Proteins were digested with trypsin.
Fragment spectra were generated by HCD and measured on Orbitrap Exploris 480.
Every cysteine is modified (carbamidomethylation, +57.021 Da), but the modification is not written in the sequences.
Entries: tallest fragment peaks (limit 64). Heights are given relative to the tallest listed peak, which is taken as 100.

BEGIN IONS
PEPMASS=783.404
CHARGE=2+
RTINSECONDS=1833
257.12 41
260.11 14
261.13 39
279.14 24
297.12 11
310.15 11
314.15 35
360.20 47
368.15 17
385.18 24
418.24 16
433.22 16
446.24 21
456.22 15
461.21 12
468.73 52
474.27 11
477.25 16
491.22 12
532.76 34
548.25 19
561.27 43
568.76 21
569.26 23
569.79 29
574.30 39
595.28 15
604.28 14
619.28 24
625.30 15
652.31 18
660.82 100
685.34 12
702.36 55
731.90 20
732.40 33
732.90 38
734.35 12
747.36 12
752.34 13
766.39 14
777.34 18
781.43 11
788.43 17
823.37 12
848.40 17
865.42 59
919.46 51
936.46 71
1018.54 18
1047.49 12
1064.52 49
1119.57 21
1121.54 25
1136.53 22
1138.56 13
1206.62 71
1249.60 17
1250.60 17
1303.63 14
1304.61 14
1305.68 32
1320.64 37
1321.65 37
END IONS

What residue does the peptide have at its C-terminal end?
R (arginine).

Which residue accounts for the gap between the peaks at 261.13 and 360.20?
Gap 99.07: valine (V), residue mass 99.07.

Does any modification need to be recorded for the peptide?
Yes, the following: oxidation on M1.

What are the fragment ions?
261.13 b2; 360.20 b3; 474.27 y4; 788.43 y7; 865.42 b8; 919.46 y8; 1018.54 y9; 1119.57 y10; 1206.62 y11; 1305.68 y12

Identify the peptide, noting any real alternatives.
M(ox)LVSTVMSNIGLER
Reliability: confident, 99%